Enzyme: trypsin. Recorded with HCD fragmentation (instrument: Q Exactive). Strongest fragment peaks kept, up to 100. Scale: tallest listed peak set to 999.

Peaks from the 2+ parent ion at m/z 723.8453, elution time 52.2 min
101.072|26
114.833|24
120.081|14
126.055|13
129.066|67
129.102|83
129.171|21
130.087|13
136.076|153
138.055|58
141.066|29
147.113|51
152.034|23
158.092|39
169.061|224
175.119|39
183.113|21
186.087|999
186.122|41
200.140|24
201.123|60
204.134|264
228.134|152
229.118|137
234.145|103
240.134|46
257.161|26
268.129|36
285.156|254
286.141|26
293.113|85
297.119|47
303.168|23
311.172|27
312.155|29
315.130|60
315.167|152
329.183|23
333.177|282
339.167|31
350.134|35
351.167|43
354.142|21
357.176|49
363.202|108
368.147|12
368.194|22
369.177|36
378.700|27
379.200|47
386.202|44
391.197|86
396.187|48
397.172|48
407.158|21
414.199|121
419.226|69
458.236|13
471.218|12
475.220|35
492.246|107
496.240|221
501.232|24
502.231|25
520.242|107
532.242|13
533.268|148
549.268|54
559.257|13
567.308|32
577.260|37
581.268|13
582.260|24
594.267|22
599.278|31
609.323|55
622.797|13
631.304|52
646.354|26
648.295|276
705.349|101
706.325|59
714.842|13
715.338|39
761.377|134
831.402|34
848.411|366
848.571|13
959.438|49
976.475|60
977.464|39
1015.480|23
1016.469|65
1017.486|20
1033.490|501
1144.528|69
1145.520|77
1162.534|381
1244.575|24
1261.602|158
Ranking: not identified